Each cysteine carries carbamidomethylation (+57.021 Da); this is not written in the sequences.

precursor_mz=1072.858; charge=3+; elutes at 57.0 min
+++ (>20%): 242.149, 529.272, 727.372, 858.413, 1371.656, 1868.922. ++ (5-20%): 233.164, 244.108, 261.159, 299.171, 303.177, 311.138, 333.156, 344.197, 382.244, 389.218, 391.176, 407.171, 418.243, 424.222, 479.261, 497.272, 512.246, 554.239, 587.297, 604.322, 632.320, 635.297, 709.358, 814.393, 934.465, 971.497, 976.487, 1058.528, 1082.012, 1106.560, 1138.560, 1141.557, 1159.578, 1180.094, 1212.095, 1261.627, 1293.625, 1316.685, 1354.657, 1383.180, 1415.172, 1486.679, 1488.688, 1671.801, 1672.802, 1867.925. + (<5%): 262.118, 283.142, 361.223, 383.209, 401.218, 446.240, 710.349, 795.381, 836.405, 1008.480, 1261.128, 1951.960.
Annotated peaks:
ion	m/z
y2+	303.18
y4+	529.27
y6+	727.37
y7+	858.41
y8+	971.50
y9+	1058.53
y10+	1159.58
y12+	1371.66
y13+	1486.68
y15+	1671.80
y15++	836.41
y17+	1867.93
y17++	934.47
b3+	242.15
b4+	389.22
b5+	446.24
b6+	632.32
b7+	795.38
y4-NH3+	512.25
y6-H2O+	709.36
y6-NH3+	710.35
y10-H2O+	1141.56
a4+	361.22
a5+	418.24
a6+	604.32
internal LF-CO	233.16
internal GW	244.11
internal LF	261.16
internal YF-CO	283.14
internal YF	311.14
internal PVGK	382.24
internal FGW	391.18
internal GWY	407.17
internal YFL	424.22
internal PVGKD	497.27
internal FGWY	554.24
y15+ M+1	1672.80
y17+ M+1	1868.92
Leading candidate: GALFGWYFLFM[+15.9949]PVGKDPDTSLMPTPEQR
Confidence in the match: 0.99
Calculated mass: 3215.5460 Da; Intensity explained: 76%; Bonds covered: 16 of 27; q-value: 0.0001; Source protein: Fe-S oxidoreductase (COPRO5265_1239, B5Y9U8); Protein's organism: Coprothermobacter proteolyticus

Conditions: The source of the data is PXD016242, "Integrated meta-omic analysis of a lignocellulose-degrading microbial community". Sample conditions: organism: SEM1b microbial consortium (Ruminiclostridium thermocellum, Coprothermobacter proteolyticus, Methanothermobacter thermautotrophicus and others); material: cells from culture; medium: spruce cellulose medium; time: 18 h. Digestion of the proteins employed trypsin. Fragmentation by HCD; spectra measured on Q Exactive.